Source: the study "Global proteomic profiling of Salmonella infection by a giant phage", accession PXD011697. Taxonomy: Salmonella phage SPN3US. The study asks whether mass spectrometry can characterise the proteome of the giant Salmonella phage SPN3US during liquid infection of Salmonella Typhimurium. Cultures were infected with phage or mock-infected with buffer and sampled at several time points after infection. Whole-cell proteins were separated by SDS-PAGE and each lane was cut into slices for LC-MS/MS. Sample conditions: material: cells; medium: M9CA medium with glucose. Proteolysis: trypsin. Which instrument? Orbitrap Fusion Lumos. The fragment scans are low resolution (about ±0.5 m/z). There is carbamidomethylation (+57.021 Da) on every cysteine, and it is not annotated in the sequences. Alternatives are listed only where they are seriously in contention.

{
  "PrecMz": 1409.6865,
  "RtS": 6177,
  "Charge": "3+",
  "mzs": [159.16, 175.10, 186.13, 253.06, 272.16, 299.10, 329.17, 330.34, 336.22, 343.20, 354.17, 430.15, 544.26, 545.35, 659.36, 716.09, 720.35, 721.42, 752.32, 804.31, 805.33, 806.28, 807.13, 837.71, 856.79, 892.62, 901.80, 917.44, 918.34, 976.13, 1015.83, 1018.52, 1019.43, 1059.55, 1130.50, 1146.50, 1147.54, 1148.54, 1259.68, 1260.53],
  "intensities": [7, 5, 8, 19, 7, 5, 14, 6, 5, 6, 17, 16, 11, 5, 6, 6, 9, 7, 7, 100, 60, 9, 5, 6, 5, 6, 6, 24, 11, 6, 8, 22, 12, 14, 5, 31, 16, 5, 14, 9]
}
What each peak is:
y7 804.31
y7 13C 805.33
y10 1146.50
y8 917.44
y9 1018.52
b2 253.06
b3 354.17
y10 13C 1147.54
y4 430.15
y3 329.17
y11 1259.68
b9 1059.55
y9 13C 1019.43
y5 544.26
y8 13C 918.34
y11 13C 1260.53
b6 720.35
y2 272.16
b12 2+ 752.32
imm W 159.16
b11 2+ 659.36
y1 175.10
b3-H2O 336.22
y5 13C 545.35
Assignment: DHTPLRPLEEEWIGQLDNM[+15.9949]SVYDNVIQTLPYNTGPR (0.99)
Modifications: oxidation on M19 | Mass error: -0.0 ppm | Bond coverage: 16 of 35 | Source protein: Uncharacterized protein (SPN3US_0032, G5DEC5)